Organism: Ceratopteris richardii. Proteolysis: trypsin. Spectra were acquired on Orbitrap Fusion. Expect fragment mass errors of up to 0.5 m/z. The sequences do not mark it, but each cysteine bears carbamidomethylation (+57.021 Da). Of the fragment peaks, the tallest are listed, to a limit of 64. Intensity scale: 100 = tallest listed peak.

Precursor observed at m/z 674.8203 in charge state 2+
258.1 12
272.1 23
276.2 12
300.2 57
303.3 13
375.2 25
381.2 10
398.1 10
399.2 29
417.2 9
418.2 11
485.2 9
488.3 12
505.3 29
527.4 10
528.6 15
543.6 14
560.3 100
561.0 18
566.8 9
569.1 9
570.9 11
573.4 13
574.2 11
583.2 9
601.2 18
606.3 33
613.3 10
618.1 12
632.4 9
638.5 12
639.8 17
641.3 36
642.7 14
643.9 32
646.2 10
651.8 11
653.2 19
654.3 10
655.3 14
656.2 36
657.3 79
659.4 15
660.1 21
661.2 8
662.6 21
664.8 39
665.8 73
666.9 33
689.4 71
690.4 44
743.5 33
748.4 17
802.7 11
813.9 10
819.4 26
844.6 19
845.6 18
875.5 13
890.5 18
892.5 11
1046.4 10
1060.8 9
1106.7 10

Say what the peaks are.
{"303.3": "y2", "418.2": "y3", "505.3": "y4", "606.3": "y5", "748.4": "y7", "819.4": "y8", "890.5": "y9", "566.8": "y11 2+", "601.2": "b6", "743.5": "b8", "844.6": "b9", "1046.4": "b11", "583.2": "b6-H2O", "665.8": "p-H2O 2+"}

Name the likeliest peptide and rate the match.
1) SELEAAAATSDQR, probability 99%

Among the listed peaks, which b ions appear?
b6, b8, b9 and b11.

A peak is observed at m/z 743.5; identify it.
m/z 743.5 is b8: the first 8 residues (SELEAAAA), charge 1+.